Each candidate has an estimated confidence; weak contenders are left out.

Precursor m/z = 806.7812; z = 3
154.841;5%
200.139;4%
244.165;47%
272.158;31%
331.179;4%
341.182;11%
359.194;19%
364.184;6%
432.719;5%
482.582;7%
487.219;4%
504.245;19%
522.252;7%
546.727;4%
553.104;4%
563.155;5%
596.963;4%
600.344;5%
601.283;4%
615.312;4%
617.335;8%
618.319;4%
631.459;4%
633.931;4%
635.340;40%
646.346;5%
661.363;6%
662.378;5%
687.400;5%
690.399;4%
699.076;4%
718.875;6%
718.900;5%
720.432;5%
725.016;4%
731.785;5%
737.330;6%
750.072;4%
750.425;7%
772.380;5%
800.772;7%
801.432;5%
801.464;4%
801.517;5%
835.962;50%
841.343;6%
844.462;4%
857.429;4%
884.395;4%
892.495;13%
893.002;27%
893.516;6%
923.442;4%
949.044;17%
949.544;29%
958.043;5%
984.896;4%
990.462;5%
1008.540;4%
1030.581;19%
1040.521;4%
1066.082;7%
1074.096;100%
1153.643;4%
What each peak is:
m/z 661.363: y5
m/z 1040.521: y8 +NHQ
m/z 835.962: y14^2
m/z 892.495: y15^2 +L
m/z 949.044: y16^2 +L
m/z 1030.581: y17^2 +Y
m/z 1074.096: y18^2 +S
m/z 272.158: b2 +(+57.02)-TL
m/z 359.194: b3 +S
m/z 522.252: b4 +Y
m/z 635.340: b5 +L
m/z 341.182: b3-18
m/z 504.245: b4-18
m/z 617.335: b5-18
m/z 244.165: a2
m/z 800.772: prec-18^3
m/z 364.184: internal LSY
m/z 893.002: y15^2 iso1
m/z 949.544: y16^2 iso1
ID: (+57.02)-TLSYLLPAIVHINHQPFLER (outside chance)
Precursor neutral mass: 2417.322 Da

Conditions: Derived from Homo sapiens. The sample: strain: FreeStyle 293-F; material: cells; treatment: biotinylated GCGR agonist; dose: 1 µM; time: 10 min. Digestion protease: trypsin.